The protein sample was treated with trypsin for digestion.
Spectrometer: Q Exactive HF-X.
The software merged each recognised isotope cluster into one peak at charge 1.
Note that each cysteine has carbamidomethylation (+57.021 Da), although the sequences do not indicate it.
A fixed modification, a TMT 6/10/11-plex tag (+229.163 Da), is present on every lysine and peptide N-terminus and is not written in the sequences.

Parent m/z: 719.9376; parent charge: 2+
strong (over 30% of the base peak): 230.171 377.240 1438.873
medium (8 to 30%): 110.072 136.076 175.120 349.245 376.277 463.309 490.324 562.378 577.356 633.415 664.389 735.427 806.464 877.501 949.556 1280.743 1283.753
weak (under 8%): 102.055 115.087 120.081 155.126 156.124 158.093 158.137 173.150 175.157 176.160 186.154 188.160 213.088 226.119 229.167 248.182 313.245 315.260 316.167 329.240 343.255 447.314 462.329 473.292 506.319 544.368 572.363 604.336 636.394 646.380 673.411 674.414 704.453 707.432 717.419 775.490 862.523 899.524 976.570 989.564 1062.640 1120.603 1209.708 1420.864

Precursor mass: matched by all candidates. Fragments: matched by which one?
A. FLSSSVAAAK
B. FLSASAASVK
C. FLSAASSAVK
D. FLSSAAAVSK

FLSSAAAVSK, choice D.

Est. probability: 0.99
Peaks accounted for:
immonium F 120.08
tag ion 230.17
a1 349.25
y1 376.28
b1 377.24
a2 462.33
y2 463.31
b2 490.32
y3-H2O 544.37
y3 562.38
b3 577.36
y4 633.42
a4 636.39
b4-H2O 646.38
b4 664.39
y5 704.45
a5 707.43
b5-H2O 717.42
b5 735.43
y6 775.49
b6 806.46
y7 862.52
b7 877.50
y8 949.56
b8 976.57
y9 1062.64
precursor 1438.87